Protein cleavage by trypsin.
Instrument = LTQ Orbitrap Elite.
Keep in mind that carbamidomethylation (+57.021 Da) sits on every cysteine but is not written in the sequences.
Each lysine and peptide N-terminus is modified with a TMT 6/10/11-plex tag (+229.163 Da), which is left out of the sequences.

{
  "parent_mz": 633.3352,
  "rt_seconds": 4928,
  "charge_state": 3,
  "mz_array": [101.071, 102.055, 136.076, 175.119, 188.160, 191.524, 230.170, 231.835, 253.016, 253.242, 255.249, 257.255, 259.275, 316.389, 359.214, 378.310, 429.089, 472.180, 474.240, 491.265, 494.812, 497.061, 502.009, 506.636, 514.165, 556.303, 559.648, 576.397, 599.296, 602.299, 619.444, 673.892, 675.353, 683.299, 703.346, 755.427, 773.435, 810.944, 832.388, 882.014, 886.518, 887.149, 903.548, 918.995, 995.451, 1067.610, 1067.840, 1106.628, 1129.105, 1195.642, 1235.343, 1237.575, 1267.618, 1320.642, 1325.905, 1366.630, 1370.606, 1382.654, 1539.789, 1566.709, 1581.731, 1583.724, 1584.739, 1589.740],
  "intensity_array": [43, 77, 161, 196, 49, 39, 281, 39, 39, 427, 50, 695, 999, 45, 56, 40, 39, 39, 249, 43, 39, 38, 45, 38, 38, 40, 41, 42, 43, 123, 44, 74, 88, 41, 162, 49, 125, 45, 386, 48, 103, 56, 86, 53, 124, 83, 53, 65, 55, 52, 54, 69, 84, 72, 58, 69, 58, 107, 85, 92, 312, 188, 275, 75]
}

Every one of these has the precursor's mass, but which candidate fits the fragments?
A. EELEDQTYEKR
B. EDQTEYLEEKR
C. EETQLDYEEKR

Choice B (EDQTEYLEEKR). Matched b and y ions by option: 5 for A, 12 for B and 5 for C.

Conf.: 99%
Peak labels:
832.388 → b5
230.170 → tag ion
474.240 → b2
175.119 → y1
703.346 → b4
136.076 → immonium Y
773.435 → y4-NH3
995.451 → b6
602.299 → b3
886.518 → y5-NH3
675.353 → a4
903.548 → y5
1539.789 → y10
102.055 → immonium E
1366.630 → b9
1237.575 → b8
359.214 → b1
1195.642 → y7
101.071 → immonium Q